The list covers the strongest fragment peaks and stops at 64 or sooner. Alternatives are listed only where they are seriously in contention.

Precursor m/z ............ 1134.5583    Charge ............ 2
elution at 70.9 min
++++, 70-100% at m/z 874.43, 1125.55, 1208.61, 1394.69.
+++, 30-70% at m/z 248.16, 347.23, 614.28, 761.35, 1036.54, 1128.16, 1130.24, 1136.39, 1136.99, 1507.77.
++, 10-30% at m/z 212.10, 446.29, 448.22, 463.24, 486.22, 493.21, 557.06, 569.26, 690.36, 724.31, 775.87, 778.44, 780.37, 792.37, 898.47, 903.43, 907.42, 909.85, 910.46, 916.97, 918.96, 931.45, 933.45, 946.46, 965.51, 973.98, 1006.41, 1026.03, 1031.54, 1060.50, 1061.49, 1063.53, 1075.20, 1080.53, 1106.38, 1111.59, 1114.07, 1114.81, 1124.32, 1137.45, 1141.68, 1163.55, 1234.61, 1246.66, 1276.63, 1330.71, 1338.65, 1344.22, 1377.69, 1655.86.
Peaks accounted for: 248.16 = y2, 347.23 = y3, 446.29 = y4, 1036.54 = y9, 1208.61 = y11, 1394.69 = y13, 1507.77 = y14, 486.22 = b4, 614.28 = b5, 761.35 = b6, 874.43 = b7, 931.45 = b8, 1060.50 = b9, 1125.55 = precursor-H2O(2+)
Candidates:
1) LDEQQFLGEATC(cam)TLSEVVTK	confident, 99%
Modifications: carbamidomethylation on C12; Molecular formula: C97H158N24O36S; Theoretical neutral mass: 2267.0991 Da; Mass error: +1.3 ppm; Explained intensity: 42%; Bond coverage: 10 of 19; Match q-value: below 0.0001; Order taken from the database: L1-Q4, A10-T11, C12-E16, T19-K20

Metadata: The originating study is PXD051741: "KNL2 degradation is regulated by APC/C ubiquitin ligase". In terms of species, the sample is from Arabidopsis thaliana. Digest: trypsin. Mass spectrometer: maXis.